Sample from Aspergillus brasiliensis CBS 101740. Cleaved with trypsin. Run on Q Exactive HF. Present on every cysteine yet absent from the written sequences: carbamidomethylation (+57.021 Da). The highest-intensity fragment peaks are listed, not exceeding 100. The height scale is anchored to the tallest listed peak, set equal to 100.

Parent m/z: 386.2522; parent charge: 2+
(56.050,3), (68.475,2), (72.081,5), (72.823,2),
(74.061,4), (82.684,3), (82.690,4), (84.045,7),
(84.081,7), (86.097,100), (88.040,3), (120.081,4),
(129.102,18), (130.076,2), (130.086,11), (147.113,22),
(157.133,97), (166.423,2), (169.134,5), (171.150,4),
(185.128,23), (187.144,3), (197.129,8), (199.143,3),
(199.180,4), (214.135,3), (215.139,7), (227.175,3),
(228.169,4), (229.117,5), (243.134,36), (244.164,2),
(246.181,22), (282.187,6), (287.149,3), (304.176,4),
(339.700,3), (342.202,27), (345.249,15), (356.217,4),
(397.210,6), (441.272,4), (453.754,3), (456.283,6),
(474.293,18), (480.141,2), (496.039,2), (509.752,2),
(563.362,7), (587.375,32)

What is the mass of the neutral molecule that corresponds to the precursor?
770.490 Da, i.e. (m/z − 1.00728) × 2.

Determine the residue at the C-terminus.
That is lysine (K).

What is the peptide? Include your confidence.
- ALLEVVK (secure, 98%)

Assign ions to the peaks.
[(72.081, "imm V"), (84.045, "imm E-H2O"), (84.081, "imm K-NH3"), (86.097, "imm L/I"), (129.102, "y1-H2O"), (130.086, "y1-NH3"), (147.113, "y1"), (157.133, "a2"), (171.150, "int. VV-CO"), (185.128, "b2"), (199.143, "int. VV"), (199.180, "int. LL-CO"), (215.139, "int. LE-CO"), (227.175, "int. LL"), (228.169, "y2-H2O"), (229.117, "int. EV"), (243.134, "int. LE"), (246.181, "y2"), (342.202, "int. LEV"), (345.249, "y3"), (356.217, "int. LLE"), (441.272, "int. LEVV"), (456.283, "y4-H2O"), (474.293, "y4"), (587.375, "y5")]

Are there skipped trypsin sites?
There are none.

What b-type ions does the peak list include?
b2.

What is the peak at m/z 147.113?
The ion y1 accounts for m/z 147.113: the last residue (K), charge 1+.